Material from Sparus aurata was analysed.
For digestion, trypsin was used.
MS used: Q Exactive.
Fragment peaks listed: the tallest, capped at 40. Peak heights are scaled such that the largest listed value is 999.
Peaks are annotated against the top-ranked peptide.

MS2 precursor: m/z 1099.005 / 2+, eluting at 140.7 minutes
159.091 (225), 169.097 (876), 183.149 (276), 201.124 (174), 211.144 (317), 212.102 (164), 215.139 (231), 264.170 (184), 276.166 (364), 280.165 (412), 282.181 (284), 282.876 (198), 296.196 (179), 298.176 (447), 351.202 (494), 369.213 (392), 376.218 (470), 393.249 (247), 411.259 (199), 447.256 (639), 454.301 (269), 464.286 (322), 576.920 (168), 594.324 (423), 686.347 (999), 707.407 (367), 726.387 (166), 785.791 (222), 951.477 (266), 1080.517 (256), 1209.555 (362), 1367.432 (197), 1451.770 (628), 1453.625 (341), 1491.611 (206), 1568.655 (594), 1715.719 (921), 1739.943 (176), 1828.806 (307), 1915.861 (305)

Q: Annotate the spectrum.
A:
y4+	376.218
y5+ +A	447.256
y6+ +F	594.324
y7+ +L	707.407
y9+ +ED	951.477
y10+ +E	1080.517
y11+ +E	1209.555
y13+ +DE	1453.625
y14+ +D	1568.655
y15+ +F	1715.719
y16+ +L	1828.806
b2+ +AP	169.097
b3+ +L	282.181
b4+ +S	369.213
y2-NH3+	201.124
b3-H2O+	264.170
b4-H2O+	351.202
b5-H2O+	464.286
b7-H2O+	726.387
internal PL-CO	183.149
internal PL	211.144
internal PLS-H2O	280.165
internal PLS	298.176
internal PLSL	411.259

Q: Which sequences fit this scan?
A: APLSLFDDEEEEDLFASAAK - 0.90

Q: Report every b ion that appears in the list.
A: b2, b3 and b4.

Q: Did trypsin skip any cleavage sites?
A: It has none.

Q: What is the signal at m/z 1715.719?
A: m/z 1715.719 is due to y15+, that is, the last 15 residues (FDDEEEEDLFASAAK), charge 1+.

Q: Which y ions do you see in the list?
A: y4, y5, y6, y7, y9, y10, y11, y13, y14, y15 and y16.